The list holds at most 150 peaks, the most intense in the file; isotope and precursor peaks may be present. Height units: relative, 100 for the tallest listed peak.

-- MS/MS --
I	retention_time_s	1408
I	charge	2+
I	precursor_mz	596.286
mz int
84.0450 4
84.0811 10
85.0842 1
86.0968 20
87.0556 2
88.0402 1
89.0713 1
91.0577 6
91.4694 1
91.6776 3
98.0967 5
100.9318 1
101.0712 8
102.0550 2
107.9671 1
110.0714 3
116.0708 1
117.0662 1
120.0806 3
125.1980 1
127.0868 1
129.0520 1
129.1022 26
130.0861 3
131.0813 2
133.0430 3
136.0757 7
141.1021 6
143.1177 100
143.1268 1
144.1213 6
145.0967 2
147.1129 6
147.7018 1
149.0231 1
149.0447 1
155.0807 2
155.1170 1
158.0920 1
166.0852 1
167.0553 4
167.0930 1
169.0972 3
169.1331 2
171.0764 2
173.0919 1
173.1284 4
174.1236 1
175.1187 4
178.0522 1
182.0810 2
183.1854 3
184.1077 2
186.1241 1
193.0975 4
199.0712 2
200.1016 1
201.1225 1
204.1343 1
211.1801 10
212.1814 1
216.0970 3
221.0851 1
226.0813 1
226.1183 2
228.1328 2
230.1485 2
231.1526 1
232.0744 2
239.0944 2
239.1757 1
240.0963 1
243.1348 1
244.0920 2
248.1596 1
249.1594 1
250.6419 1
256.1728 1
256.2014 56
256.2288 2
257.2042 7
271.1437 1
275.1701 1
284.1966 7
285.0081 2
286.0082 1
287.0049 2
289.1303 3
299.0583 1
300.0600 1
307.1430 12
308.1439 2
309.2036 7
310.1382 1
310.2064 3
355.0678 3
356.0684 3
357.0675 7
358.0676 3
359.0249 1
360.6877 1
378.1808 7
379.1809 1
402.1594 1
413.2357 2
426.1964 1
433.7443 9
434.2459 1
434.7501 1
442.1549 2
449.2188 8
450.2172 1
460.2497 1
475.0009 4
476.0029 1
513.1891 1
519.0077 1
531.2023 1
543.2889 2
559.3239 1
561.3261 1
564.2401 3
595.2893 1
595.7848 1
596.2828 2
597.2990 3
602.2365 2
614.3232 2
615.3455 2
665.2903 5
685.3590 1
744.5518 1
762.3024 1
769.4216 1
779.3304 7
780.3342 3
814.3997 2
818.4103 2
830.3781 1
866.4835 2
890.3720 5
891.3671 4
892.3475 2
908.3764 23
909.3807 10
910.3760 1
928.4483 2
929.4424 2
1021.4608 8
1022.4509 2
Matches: {"[Carbamidomethyl]-LIENTDAAC[Carbamidomethyl]K": "highly likely, 85%"}
Chemical formula: C48H82N14O19S
Monoisotopic mass: 1190.5601 Da
Cleavages seen: 9 of 9
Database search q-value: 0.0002
Observed mass: 1190.557 Da
Identified fragments: 84.0450 imm(E-H2O); 84.0811 imm(K-NH3); 85.0842 imm(K-NH3) M+1; 86.0968 imm(L/I); 87.0556 imm(N); 88.0402 imm(D); 102.0550 imm(E); 129.1022 y1-H2O; 130.0861 y1-NH3; 133.0430 imm(C(cam)); 143.1177 a1; 144.1213 a1 M+1; 147.1129 y1; 216.0970 internal NT; 226.0813 internal EN-H2O; 232.0744 internal AC[Carbamidomethyl]; 243.1348 internal IE; 244.0920 internal EN; 256.2014 a2; 257.2042 a2 M+1; 284.1966 b2; 289.1303 y2-H2O; 307.1430 y2; 308.1439 y2 M+1; 378.1808 y3; 379.1809 y3 M+1; 402.1594 internal NTDA; 413.2357 b3; 449.2188 y4; 564.2401 y5; 596.2828 parent++; 665.2903 y6; 762.3024 y7-NH3; 779.3304 y7; 780.3342 y7 M+1; 814.3997 b7; 890.3720 y8-H2O; 908.3764 y8; 909.3807 y8 M+1; 910.3760 y8 M+2; 1021.4608 y9

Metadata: Experimental condition: material: liver. Digestion: trypsin. MS/MS fragmentation: HCD.